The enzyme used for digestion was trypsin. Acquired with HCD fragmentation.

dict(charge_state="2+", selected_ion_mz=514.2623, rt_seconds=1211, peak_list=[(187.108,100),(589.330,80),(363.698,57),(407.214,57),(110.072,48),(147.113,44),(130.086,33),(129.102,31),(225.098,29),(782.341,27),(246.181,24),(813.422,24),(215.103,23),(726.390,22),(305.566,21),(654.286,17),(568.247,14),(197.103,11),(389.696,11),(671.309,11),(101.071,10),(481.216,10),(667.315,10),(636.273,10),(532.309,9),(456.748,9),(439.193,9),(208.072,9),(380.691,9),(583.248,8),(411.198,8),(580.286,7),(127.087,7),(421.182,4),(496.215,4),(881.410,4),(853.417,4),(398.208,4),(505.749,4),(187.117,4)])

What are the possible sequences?
DVSHGSAQVK, probability 99%

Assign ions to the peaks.
- y1+, 147.113
- y2+, 246.181
- y5+, 532.309
- y6+, 589.330
- y7+, 726.390
- y7++, 363.698
- y8+, 813.422
- y8++, 407.214
- y9++, 456.748
- b2+, 215.103
- b4+, 439.193
- b5+, 496.215
- b6+, 583.248
- b7+, 654.286
- b8+, 782.341
- b9+, 881.410
- y1-H2O+, 129.102
- y1-NH3+, 130.086
- y8-H2O++, 398.208
- b4-H2O+, 421.182
- b7-H2O+, 636.273
- a2+, 187.108
- a4+, 411.198
- a9+, 853.417
- precursor-NH3++, 505.749
- internal-SH-CO, 197.103
- internal-SH, 225.098
- immonium Q, 101.071
- immonium H, 110.072

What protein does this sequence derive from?
Hemoglobin subunit alpha (Hba, P01942), residues 48 to 57 (not unique: other genes encoding it, 8).

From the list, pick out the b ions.
b2, b4, b5, b6, b7, b8 and b9.

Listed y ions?
y1, y2, y5, y6, y7, y8 and y9.